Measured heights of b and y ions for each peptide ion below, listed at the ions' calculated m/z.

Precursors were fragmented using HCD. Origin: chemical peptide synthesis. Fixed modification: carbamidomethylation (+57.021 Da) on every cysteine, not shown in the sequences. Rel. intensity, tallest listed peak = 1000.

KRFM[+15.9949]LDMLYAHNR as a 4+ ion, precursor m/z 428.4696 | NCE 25
175.119/141 "y1"
213.614/266 "y3(2+)"
249.133/143 "y4(2+)"
289.162/188 "y2"
290.157/35 "b4(2+)"
330.664/150 "y5(2+)"
387.206/178 "y6(2+)"
404.213/186 "b6(2+)"
426.221/545 "y3"
429.219/1000 "b10(3+)"
452.727/257 "y7(2+)"
469.733/173 "b7(2+)"
476.225/52 "y11(3+)"
497.258/427 "y4"
510.240/432 "y8(2+)"
526.275/299 "b8(2+)"
528.259/133 "y12(3+)"
566.782/97 "y9(2+)"
579.307/64 "b4"
607.807/106 "b9(2+)"
643.325/108 "b10(2+)"
660.321/263 "y5"

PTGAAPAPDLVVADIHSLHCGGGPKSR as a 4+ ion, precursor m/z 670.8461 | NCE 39
175.119/600 "y1"
199.108/339 "b2"
256.129/481 "b3"
262.151/169 "y2"
272.664/18 "y5(2+)"
327.166/843 "b4"
390.246/33 "y3"
398.203/1000 "b5"
409.701/62 "y8(2+)"
431.547/31 "y12(3+)"
469.242/65 "y13(3+)"
478.230/237 "y9(2+)"
487.299/111 "y4"
495.256/217 "b6"
534.772/31 "y10(2+)"
544.320/85 "y5"
566.293/571 "b7"
578.288/151 "y11(2+)"
601.342/137 "y6"
646.817/307 "y12(2+)"
658.363/533 "y7"
703.359/189 "y13(2+)"
760.873/91 "y14(2+)"
778.373/381 "b9"
796.392/149 "y15(2+)"
818.394/662 "y8"
845.926/125 "y16(2+)"
863.462/70 "b18(2+)"
891.457/139 "b10"
955.453/620 "y9"
990.525/25 "b11"
1068.537/271 "y10"
1155.569/578 "y11"
1292.628/230 "y12"

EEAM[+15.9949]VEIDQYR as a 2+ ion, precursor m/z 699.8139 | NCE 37
175.119/250 "y1"
259.092/224 "b2"
330.130/139 "b3"
338.182/105 "y2"
466.241/752 "y3"
477.165/49 "b4"
581.268/366 "y4"
694.352/580 "y5"
823.394/1000 "y6"
922.463/776 "y7"
1069.498/72 "y8"
1140.535/46 "y9"

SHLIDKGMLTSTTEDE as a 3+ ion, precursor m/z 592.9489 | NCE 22
148.060/559 "y1"
225.098/128 "b2"
263.087/762 "y2"
338.182/84 "b3"
392.130/46 "y3"
451.266/61 "b4"
493.178/16 "y4"
498.271/63 "b9(2+)"
548.795/81 "b10(2+)"
566.293/64 "b5"
642.834/174 "b12(2+)"
693.358/187 "b13(2+)"
757.880/610 "b14(2+)"
815.393/1000 "b15(2+)"
882.450/19 "b8"
995.534/46 "b9"
1096.582/40 "b10"

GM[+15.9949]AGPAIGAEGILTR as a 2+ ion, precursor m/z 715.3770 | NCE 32
175.119/75 "y1"
205.064/302 "b2"
276.101/114 "b3"
276.167/50 "y2"
333.123/114 "b4"
389.251/94 "y3"
430.175/10 "b5"
465.274/14 "y9(2+)"
500.793/2 "y10(2+)"
501.213/85 "b6"
502.335/16 "y4"
549.319/169 "y11(2+)"
559.356/165 "y5"
577.830/31 "y12(2+)"
613.349/11 "y13(2+)"
614.297/64 "b7"
671.318/8 "b8"
686.866/2 "y14(2+)"
688.399/89 "y6"
759.436/109 "y7"
816.457/1000 "y8"
929.541/287 "y9"
1000.579/78 "y10"
1041.503/2 "b12"
1097.631/349 "y11"
1154.653/167 "y12"
1225.690/124 "y13"

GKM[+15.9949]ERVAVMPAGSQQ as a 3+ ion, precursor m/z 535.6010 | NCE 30
147.076/1000 "y1"
186.124/79 "b2"
275.135/82 "y2"
309.655/14 "b5(2+)"
333.159/7 "b3"
359.189/16 "b6(2+)"
362.167/56 "y3"
394.708/63 "b7(2+)"
419.188/13 "y4"
444.242/219 "b8(2+)"
490.226/8 "y5"
509.762/639 "b9(2+)"
558.289/177 "b10(2+)"
587.278/69 "y6"
593.807/323 "b11(2+)"
618.303/10 "b5"
622.318/452 "b12(2+)"
665.834/280 "b13(2+)"
717.371/22 "b6"
729.863/165 "b14(2+)"
788.408/42 "b7"
887.477/195 "b8"
1018.517/466 "b9"
1186.607/16 "b11"
1243.629/13 "b12"
1330.661/14 "b13"

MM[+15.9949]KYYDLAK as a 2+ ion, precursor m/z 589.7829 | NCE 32
147.113/1000 "y1"
218.150/640 "y2"
279.083/208 "b2"
331.234/560 "y3"
386.697/57 "y6(2+)"
407.178/130 "b3"
424.669/97 "b6(2+)"
446.261/209 "y4"
450.745/226 "y7(2+)"
481.212/49 "b7(2+)"
570.241/206 "b4"
609.324/332 "y5"
733.305/65 "b5"
772.388/951 "y6"
848.332/618 "b6"
900.483/667 "y7"
961.416/229 "b7"
1032.453/121 "b8"

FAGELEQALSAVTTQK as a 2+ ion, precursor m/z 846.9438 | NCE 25
147.113/79 "y1"
219.113/224 "b2"
275.171/107 "y2"
276.134/154 "b3"
376.219/268 "y3"
405.177/477 "b4"
477.267/796 "y4"
518.261/295 "b5"
523.796/10 "y10(2+)"
576.335/280 "y5"
588.317/28 "y11(2+)"
644.859/54 "y12(2+)"
647.304/171 "b6"
647.372/252 "y6"
709.380/12 "y13(2+)"
734.404/990 "y7"
737.891/189 "y14(2+)"
773.410/83 "y15(2+)"
775.362/283 "b7"
846.399/448 "b8"
918.525/931 "y9"
959.483/323 "b9"
1046.584/973 "y10"
1117.552/77 "b11"
1175.627/1000 "y11"
1216.621/216 "b12"
1288.711/589 "y12"
1317.668/67 "b13"
1417.753/55 "y13"
1418.716/27 "b14"
1474.775/175 "y14"
1545.812/11 "y15"
1546.775/14 "b15"

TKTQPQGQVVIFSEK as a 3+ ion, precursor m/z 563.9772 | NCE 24
147.113/39 "y1"
230.150/255 "b2"
276.155/26 "y2"
278.658/22 "b5(2+)"
312.174/44 "y5(2+)"
331.198/36 "b3"
342.687/130 "b6(2+)"
361.708/94 "y6(2+)"
363.187/123 "y3"
371.198/69 "b7(2+)"
411.242/37 "y7(2+)"
435.227/248 "b8(2+)"
459.256/349 "b4"
475.271/28 "y8(2+)"
484.762/267 "b9(2+)"
503.782/18 "y9(2+)"
510.256/418 "y4"
534.296/132 "b10(2+)"
556.309/33 "b5"
567.811/20 "y10(2+)"
590.838/22 "b11(2+)"
616.338/1000 "y11(2+)"
623.340/679 "y5"
664.372/7 "b12(2+)"
680.367/10 "y12(2+)"
684.367/119 "b6"
722.408/817 "y6"
730.891/56 "y13(2+)"
741.389/67 "b7"
794.938/20 "y14(2+)"
821.477/380 "y7"
869.448/206 "b8"
949.535/44 "y8"
968.516/143 "b9"
1006.557/176 "y9"
1067.584/35 "b10"
1134.615/8 "y10"
1231.668/44 "y11"

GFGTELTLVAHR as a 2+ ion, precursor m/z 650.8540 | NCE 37
175.119/366 "y1"
205.097/323 "b2"
262.119/146 "b3"
312.178/161 "y2"
348.711/15 "y6(2+)"
363.166/57 "b4"
383.215/436 "y3"
405.253/22 "y7(2+)"
469.775/9 "y8(2+)"
482.283/425 "y4"
492.209/21 "b5"
520.298/12 "y9(2+)"
548.809/21 "y10(2+)"
595.367/446 "y5"
605.293/9 "b6"
696.415/1000 "y6"
809.499/651 "y7"
938.542/406 "y8"
1039.589/99 "y9"
1096.611/302 "y10"